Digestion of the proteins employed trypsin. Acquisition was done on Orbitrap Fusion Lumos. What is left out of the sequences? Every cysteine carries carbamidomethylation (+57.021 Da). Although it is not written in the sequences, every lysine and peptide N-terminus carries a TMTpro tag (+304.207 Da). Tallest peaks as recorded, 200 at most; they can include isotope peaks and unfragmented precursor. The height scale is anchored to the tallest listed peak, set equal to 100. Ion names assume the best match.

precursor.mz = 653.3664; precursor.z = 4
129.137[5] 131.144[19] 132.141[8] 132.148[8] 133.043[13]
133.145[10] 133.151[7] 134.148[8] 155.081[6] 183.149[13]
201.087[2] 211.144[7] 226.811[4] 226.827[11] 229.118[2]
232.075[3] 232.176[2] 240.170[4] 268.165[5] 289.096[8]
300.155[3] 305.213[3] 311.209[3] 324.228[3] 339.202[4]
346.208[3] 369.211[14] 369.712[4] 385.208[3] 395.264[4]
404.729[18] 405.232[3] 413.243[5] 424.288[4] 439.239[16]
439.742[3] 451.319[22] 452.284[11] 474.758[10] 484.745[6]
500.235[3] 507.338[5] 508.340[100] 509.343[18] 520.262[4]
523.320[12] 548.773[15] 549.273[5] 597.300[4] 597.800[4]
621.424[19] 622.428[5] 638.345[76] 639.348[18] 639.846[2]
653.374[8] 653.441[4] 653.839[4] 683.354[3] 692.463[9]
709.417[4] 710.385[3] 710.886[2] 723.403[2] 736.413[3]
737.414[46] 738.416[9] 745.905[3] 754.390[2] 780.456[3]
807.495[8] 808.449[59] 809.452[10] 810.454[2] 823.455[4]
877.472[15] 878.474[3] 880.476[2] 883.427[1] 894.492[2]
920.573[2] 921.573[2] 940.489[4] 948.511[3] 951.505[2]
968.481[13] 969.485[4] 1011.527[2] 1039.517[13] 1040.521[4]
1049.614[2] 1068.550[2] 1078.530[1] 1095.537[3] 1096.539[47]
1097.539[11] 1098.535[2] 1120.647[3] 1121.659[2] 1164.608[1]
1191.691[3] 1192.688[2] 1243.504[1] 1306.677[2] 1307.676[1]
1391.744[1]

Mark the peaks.
508.340	y2
638.345	b3
808.449	b5
1096.539	b8
737.414	b4
451.319	y1
131.144	reporter
621.424	y3
509.343	y2+i
639.348	b3+i
1039.517	b7
968.481	b6
133.043	imm(C(cam))
183.149	int PL-CO
523.320	b2
452.284	b1
1097.539	b8+i
133.145	reporter
809.452	b5+i
692.463	y4
738.416	b4+i
132.141	reporter
132.148	reporter
134.148	reporter
807.495	y5
289.096	int CAG
133.151	reporter
211.144	int PL
155.081	int GP
622.428	y3+i
129.137	reporter
268.165	int GPL
940.489	a6
1040.521	b7+i
339.202	int AGPL
424.288	a1
395.264	int PLLA
709.417	a4
969.485	b6+i
232.075	int AC
1120.647	y8
1191.691	y9
324.228	int PLL
300.155	int LDA
385.208	int LAAE
305.213	tag ion
780.456	a5
201.087	int AE
1049.614	y7
229.118	int LD
1192.688	y9+i
1011.527	a7
1098.535	b8+2i
920.573	y6
810.454	b5+2i
1121.659	y8+i
1306.677	b10
1068.550	a8
921.573	y6+i
1307.676	b10+i
1078.530	b8-H2O

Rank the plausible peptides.
FADVACAGPLLAAELDALGK
Estimated probability: 99%
Also possible: none close

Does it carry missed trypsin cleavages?
None present.

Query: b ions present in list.
b1, b2, b3, b4, b5, b6, b7, b8 and b10.

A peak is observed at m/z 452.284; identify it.
Assignment for m/z 452.284: b1, i.e. the first residue (F), charge 1+.

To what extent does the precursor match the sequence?
Compared with the calculated m/z (653.3669), the error amounts to -0.7 ppm.